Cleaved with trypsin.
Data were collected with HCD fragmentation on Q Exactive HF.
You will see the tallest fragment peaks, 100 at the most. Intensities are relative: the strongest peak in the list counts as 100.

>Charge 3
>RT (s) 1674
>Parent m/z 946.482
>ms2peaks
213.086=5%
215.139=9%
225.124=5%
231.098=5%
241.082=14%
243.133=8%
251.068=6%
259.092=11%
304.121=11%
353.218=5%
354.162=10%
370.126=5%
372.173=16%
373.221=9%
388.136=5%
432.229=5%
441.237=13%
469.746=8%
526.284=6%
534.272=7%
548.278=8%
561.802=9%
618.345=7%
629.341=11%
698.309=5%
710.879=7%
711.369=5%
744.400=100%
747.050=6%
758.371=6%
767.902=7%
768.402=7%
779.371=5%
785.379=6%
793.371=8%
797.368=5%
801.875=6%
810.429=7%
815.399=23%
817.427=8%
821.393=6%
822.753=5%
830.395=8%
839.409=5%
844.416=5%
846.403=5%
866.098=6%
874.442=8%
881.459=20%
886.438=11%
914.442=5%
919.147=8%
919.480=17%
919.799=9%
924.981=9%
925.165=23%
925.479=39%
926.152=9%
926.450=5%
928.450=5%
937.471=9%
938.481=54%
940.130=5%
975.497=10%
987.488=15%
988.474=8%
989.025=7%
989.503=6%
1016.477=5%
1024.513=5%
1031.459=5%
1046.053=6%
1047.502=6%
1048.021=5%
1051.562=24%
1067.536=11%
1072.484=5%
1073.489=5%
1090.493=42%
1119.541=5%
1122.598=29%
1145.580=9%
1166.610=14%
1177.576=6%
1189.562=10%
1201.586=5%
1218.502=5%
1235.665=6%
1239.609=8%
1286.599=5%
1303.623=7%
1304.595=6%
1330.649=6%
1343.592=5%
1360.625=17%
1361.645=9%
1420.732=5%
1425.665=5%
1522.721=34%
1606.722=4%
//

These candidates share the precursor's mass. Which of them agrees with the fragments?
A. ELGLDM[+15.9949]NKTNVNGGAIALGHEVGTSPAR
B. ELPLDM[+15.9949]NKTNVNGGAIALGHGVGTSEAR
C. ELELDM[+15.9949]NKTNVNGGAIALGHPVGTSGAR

C, ELELDM[+15.9949]NKTNVNGGAIALGHPVGTSGAR. The counts of b and y ions that match are 1 for A, 1 for B and 25 for C.

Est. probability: 99%
Peak assignments:
- a2, 215.139
- b2-H2O, 225.124
- b2, 243.133
- b3-H2O, 354.162
- b3, 372.173
- y9-H2O^2, 432.229
- y9^2, 441.237
- y10^2, 469.746
- y11^2, 526.284
- y6, 548.278
- y12^2, 561.802
- y13^2, 618.345
- y7-H2O, 629.341
- y16^2, 710.879
- y8, 744.400
- y17^2, 767.902
- y17^2 isotope, 768.402
- b15-NH3^2, 793.371
- b7-CH4SO, 797.368
- b15^2, 801.875
- y18^2, 817.427
- y25^3, 822.753
- y9, 881.459
- y20^2, 924.981
- y10, 938.481
- y21^2, 989.025
- y22^2, 1046.053
- b20^2, 1047.502
- y11, 1051.562
- b9-H2O, 1072.484
- b9-NH3, 1073.489
- b9, 1090.493
- y12, 1122.598
- b22^2, 1145.580
- y13, 1235.665
- b11-CH4SO, 1239.609
- b11-NH3, 1286.599
- b11, 1303.623